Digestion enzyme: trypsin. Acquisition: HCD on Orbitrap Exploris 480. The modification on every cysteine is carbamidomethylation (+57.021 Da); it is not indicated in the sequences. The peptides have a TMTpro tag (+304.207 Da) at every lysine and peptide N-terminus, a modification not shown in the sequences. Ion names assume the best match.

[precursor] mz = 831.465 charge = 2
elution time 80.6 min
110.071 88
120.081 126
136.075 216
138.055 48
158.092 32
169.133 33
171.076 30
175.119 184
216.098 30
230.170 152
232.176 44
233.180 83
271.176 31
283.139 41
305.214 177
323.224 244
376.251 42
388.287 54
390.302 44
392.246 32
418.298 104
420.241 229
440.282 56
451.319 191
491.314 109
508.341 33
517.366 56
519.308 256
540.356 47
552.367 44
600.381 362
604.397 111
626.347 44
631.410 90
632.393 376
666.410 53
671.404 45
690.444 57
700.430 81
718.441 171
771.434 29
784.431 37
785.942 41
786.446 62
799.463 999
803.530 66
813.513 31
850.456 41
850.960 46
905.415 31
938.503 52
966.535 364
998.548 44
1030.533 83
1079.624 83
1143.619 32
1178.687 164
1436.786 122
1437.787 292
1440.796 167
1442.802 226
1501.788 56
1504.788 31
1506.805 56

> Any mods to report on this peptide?
Affirmative: oxidation on M5.

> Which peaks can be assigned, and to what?
* 158.09 = y1-NH3
* 175.12 = y1
* 271.18 = y2-NH3
* 305.21 = tag ion
* 392.25 = a1
* 420.24 = b1
* 491.31 = a2
* 519.31 = b2
* 600.38 = y6
* 604.40 = a3
* 632.39 = b3
* 786.45 = y8
* 799.46 = parent-CH4SO++
* 966.54 = y10-CH4SO
* 998.55 = b7-CH4SO
* 1030.53 = y10
* 1079.62 = y11-CH4SO
* 1143.62 = y11
* 1178.69 = y12-CH4SO

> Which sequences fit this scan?
DVIPM(+15.99)ADAAGIIR (0.99)

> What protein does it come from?
Integrin alpha-X (ITGAX, P20702), residues 271 to 283.

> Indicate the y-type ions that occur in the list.
y1, y6, y8, y10 and y11.

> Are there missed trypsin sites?
Missed cleavages: none.